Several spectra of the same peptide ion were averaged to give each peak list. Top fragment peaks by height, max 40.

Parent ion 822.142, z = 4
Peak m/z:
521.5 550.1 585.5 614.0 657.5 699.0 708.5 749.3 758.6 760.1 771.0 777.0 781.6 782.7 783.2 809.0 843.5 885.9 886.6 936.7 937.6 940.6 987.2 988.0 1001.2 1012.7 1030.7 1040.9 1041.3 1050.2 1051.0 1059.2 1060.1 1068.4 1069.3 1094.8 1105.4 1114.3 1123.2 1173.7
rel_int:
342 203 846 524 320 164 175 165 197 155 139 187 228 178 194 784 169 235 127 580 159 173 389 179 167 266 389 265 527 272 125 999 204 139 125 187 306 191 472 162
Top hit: KVLHFDSITGAGSTTDSQC(cam)GSSEYVHNLFK (fairly high)
Modified residues: carbamidomethylation on C19
Calculated mass: 3284.5408 Da
Matched intensity: 53%
Marked peaks: 521.5 = y4 or b9²⁺; 550.1 = b10²⁺; 585.5 = b11²⁺; 614.0 = b12²⁺; 657.5 = b13²⁺; 749.3 = y21³⁺ or b15-H2O²⁺; 758.6 = b15²⁺; 885.9 = y15²⁺; 936.7 = y16²⁺; 940.6 = b8; 987.2 = y17²⁺; 1030.7 = y18²⁺; 1059.2 = y19²⁺; 1094.8 = y20²⁺; 1123.2 = y21²⁺; 1173.7 = y22²⁺

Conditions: Species sampled: Gallus gallus. The technique used to fragment the peptides was CID. Fragment masses are of low resolution, good to about 0.5 m/z.